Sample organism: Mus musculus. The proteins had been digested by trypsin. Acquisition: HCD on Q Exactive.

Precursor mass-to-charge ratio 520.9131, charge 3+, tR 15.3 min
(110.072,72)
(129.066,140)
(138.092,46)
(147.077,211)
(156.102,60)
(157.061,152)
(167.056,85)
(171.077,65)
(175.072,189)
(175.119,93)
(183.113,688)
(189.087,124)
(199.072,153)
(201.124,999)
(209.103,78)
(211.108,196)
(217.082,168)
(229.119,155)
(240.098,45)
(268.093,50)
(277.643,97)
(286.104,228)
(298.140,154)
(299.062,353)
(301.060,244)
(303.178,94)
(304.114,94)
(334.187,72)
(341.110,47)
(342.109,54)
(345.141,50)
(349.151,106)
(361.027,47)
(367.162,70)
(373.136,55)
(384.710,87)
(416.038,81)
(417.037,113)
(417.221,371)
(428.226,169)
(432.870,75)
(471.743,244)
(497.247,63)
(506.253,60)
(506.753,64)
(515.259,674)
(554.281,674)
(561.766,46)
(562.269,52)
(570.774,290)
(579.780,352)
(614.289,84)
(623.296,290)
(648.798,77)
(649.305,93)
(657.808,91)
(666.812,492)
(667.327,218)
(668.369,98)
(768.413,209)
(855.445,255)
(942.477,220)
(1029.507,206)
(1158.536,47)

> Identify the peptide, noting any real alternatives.
EVSSESSSTLHNQR
Match confidence: 0.99

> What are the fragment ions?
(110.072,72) [Imm-H]
(129.066,140) [?]
(138.092,46) [?]
(147.077,211) [SS-CO internal]
(156.102,60) [?]
(157.061,152) [SS-H2O internal]
(167.056,85) [?]
(171.077,65) [ST-H2O internal]
(175.072,189) [SS internal]
(175.119,93) [y1]
(183.113,688) [?]
(189.087,124) [ST internal]
(199.072,153) [SE-H2O internal]
(201.124,999) [a2]
(209.103,78) [?]
(211.108,196) [b2-H2O]
(217.082,168) [SE internal]
(229.119,155) [b2]
(240.098,45) [?]
(268.093,50) [?]
(277.643,97) [y4++]
(286.104,228) [SSE-H2O internal]
(298.140,154) [b3-H2O]
(299.062,353) [?]
(301.060,244) [?]
(303.178,94) [y2]
(304.114,94) [SSE internal]
(334.187,72) [y5++]
(341.110,47) [?]
(342.109,54) [?]
(345.141,50) [?]
(349.151,106) [?]
(361.027,47) [?]
(367.162,70) [?]
(373.136,55) [?]
(384.710,87) [y6++]
(416.038,81) [?]
(417.037,113) [?]
(417.221,371) [y3]
(428.226,169) [y7++]
(432.870,75) [?]
(471.743,244) [y8++]
(497.247,63) [?]
(506.253,60) [y9-H2O++]
(506.753,64) [y9-H2O++ iso1]
(515.259,674) [y9++]
(554.281,674) [y4]
(561.766,46) [?]
(562.269,52) [?]
(570.774,290) [y10-H2O++]
(579.780,352) [y10++]
(614.289,84) [y11-H2O++]
(623.296,290) [y11++]
(648.798,77) [?]
(649.305,93) [?]
(657.808,91) [y12-H2O++]
(666.812,492) [y12++]
(667.327,218) [?]
(668.369,98) [?]
(768.413,209) [y6]
(855.445,255) [y7]
(942.477,220) [y8]
(1029.507,206) [y9]
(1158.536,47) [?]

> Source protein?
HAUS augmin-like complex, subunit 6 (Haus6, Q6NV99), residues 617 to 630; it is shared, with other genes numbering 1.

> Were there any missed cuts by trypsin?
No site was missed.

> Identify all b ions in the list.
b2.

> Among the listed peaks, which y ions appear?
y1, y2, y3, y4, y5, y6, y7, y8, y9, y10, y11 and y12.